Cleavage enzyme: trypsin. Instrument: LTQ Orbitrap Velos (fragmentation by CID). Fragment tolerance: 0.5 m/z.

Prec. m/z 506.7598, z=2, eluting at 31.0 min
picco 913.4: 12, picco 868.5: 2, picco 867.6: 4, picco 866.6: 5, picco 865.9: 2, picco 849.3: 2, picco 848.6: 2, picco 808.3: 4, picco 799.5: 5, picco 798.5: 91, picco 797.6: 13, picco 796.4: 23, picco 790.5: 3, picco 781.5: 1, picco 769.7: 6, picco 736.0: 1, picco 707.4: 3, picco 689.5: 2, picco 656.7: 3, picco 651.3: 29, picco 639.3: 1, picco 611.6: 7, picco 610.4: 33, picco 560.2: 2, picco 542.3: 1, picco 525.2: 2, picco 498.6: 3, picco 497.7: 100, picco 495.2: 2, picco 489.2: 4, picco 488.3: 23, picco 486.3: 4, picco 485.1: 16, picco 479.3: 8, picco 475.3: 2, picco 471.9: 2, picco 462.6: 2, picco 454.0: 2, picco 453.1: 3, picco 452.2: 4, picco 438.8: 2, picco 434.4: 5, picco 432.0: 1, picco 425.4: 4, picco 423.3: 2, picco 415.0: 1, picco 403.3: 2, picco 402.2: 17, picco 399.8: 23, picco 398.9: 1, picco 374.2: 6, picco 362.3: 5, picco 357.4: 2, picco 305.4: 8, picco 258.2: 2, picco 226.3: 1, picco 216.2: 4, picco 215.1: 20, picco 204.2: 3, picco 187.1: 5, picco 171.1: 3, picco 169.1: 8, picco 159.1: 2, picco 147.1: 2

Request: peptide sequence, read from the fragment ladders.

A neutral mass of 1011.505 Da follows from the precursor at m/z 506.7598 with charge 2+.

y series, reading in from the C-terminus, initial value water plus a proton (19.018):
y1 147.1: +128.1 = K/Q
y3 374.2: +227.1 = possibly A + R, or K/Q + V, or L/I + N (order not shown)
y4 488.3: +114.1 = N
y5 651.3: +163.0 = Y
y6 798.5: +147.2 = F
y7 913.4: +114.9 = D
Delta (MH+ - last y): 99.1 = V

In the b series, reading runs from the N-terminus and begins at a proton (1.007):
b2 215.1: +214.1 = possibly D + V, or L/I + T (order not shown)
b3 362.3: +147.2 = F
b4 525.2: +162.9 = Y

These singly charged ions give only part of the sequence: VDFYN[227.1](K/Q).

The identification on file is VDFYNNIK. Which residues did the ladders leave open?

NI weighs 227.127, for the gap of 227.1.
Whole peptide: calculated 1011.503 Da, measured 1011.505.

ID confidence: 0.99
Peak assignments:
  497.7 precursor-H2O(2+)
  798.5 y6
  651.3 y5
  399.8 y6(2+)
  488.3 y4
  215.1 b2
  913.4 y7
  374.2 y3
  187.1 a2
  362.3 b3
  799.5 y6 M+1
  489.2 y4 M+1
  147.1 y1
  525.2 b4